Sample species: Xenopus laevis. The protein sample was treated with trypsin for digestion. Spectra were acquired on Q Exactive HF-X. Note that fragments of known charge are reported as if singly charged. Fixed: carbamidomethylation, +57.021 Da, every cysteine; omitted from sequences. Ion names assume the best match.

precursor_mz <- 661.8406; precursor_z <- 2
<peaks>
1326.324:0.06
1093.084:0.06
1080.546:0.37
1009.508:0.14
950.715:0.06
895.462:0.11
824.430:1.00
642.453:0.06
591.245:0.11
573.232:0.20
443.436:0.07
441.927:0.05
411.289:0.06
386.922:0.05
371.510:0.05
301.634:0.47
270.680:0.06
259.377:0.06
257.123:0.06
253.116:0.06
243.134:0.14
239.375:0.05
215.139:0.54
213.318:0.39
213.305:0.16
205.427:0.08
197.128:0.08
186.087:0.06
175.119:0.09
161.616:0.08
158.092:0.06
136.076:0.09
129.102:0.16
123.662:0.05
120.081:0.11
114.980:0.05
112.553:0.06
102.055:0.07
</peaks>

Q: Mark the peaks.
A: 102.06 = a1, 120.08 = Imm-F, 136.08 = Imm-Y, 158.09 = y1-NH3, 175.12 = y1, 186.09 = internal-AN, 215.14 = a2, 243.13 = b2, 257.12 = internal-ANA, 824.43 = y6, 895.46 = y7, 1009.51 = y8, 1080.55 = y9

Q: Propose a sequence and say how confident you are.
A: EIANAPYELFR
Probability: 99%